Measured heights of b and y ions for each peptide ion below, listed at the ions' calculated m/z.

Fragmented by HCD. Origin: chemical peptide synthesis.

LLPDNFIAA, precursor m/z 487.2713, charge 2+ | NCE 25
[161.092,100%] [y2]
[227.175,59%] [b2]
[700.366,81%] [b6]
[747.367,46%] [y7]
[813.451,44%] [b7]

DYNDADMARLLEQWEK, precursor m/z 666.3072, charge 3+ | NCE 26
[147.113,3%] [y1]
[276.155,1%] [y2]
[279.098,13%] [b2]
[393.140,2%] [b3]
[462.235,1%] [y3]
[508.167,2%] [b4]
[586.825,3%] [y9(2+)]
[590.293,3%] [y4]
[652.345,8%] [y10(2+)]
[709.858,17%] [y11(2+)]
[719.336,3%] [y5]
[745.377,24%] [y12(2+)]
[802.891,33%] [y13(2+)]
[832.420,1%] [y6]
[859.912,100%] [y14(2+)]

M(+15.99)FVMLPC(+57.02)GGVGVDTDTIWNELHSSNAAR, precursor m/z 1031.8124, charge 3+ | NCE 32
[175.119,18%] [y1]
[295.111,42%] [b2]
[317.193,2%] [y3]
[394.180,100%] [b3]
[518.268,5%] [y5]
[525.220,31%] [b4]
[605.300,25%] [y6]
[699.350,3%] [y12(2+)]
[742.359,28%] [y7]
[855.443,12%] [y8]
[984.486,9%] [y9]
[993.469,10%] [y18(2+)]
[1098.529,21%] [y10]
[1100.025,4%] [y21(2+)]
[1228.567,41%] [y23(2+)]
[1284.608,25%] [y11]
[1498.740,5%] [y13]

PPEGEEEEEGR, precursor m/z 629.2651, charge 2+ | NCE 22
[175.119,1%] [y1]
[195.113,5%] [b2]
[232.140,42%] [y2]
[324.155,6%] [b3]
[361.183,17%] [y3]
[490.226,8%] [y4]
[510.219,7%] [b5]
[580.739,100%] [y10(2+)]
[619.268,5%] [y5]
[639.262,5%] [b6]
[748.311,6%] [y6]
[768.305,7%] [b7]
[934.375,5%] [y8]
[1026.390,20%] [b9]
[1063.417,6%] [y9]

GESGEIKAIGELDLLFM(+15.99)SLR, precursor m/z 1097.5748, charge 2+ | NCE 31
[175.119,21%] [y1]
[187.071,7%] [b2]
[274.103,14%] [b3]
[288.203,5%] [y2]
[375.235,13%] [y3]
[460.167,11%] [b5]
[522.270,11%] [y4]
[573.251,42%] [b6]
[669.339,27%] [y5]
[701.346,42%] [b7]
[772.384,100%] [b8]
[782.423,14%] [y6]
[811.453,22%] [y14(2+)]
[885.468,88%] [b9]
[895.507,35%] [y7]
[942.489,10%] [b10]
[1010.519,26%] [b19(2+)]
[1010.534,26%] [y8]
[1071.532,13%] [b11]
[1123.618,19%] [y9]
[1184.616,8%] [b12]
[1252.661,11%] [y10]
[1299.643,22%] [b13]
[1309.682,100%] [y11]
[1412.727,8%] [b14]
[1422.766,44%] [y12]
[1493.803,44%] [y13]
[1525.811,6%] [b15]
[1621.898,10%] [y14]

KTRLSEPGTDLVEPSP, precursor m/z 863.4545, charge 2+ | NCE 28
[116.071,22%] [y1]
[203.103,29%] [y2]
[300.155,100%] [y3]
[386.251,2%] [b3]
[429.198,15%] [y4]
[499.335,1%] [b4]
[528.266,1%] [y5]
[543.283,16%] [b10(2+)]
[599.825,30%] [b11(2+)]
[641.350,3%] [y6]
[649.359,28%] [b12(2+)]
[713.880,56%] [b13(2+)]
[715.410,31%] [b6]
[756.377,2%] [y7]
[762.407,14%] [b14(2+)]
[805.923,37%] [b15(2+)]
[812.462,2%] [b7]
[869.484,1%] [b8]
[970.532,2%] [b9]
[1011.499,8%] [y10]
[1085.559,13%] [b10]
[1198.643,9%] [b11]
[1297.711,23%] [b12]
[1426.754,50%] [b13]